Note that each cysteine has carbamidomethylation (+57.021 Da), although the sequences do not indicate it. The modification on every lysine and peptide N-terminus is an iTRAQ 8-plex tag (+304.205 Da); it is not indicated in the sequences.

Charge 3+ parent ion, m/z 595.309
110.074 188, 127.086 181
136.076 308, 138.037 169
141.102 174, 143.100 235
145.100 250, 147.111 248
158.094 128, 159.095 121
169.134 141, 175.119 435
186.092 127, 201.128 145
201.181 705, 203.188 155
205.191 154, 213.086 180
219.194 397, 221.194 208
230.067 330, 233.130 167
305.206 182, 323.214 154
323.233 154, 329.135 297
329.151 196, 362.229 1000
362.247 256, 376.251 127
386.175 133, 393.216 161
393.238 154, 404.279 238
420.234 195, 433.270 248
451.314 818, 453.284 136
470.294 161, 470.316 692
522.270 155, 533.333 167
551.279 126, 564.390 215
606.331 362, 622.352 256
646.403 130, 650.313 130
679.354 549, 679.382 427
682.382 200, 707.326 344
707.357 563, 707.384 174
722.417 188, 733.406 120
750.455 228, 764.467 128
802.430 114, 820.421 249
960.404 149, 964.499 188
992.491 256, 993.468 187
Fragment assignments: y1 +R 175.119, y4 +EAF 522.270, y6 +GQ 707.357, y7 +L 820.421, y9 +GD 992.491, b1 +G 362.229, b3 +PY 622.352, b4 +G 679.382, b7 +IGD 964.499, y1-NH3 158.094, y7-H2O 802.430, Y immonium 136.076
Proposed peptide: GPYGIGDLGQEAFR
Confidence in the match: very high, 99%
Modified residues: only the fixed ones | Share of listed intensity explained: 25% | Bond coverage: 8 of 13 | Residues whose order the peaks leave open: P2-Y3, G6-D7, G9-Q10, E11-F13

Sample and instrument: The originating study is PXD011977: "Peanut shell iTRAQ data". Source species: Arachis hypogaea. Sample details: run type: fraction series; material: shell; extract: high-pH reversed-phase peptide fraction; itraq channels: mixed treatment conditions. Enzyme: trypsin. The experiment used TripleTOF 5600 as its mass spectrometer.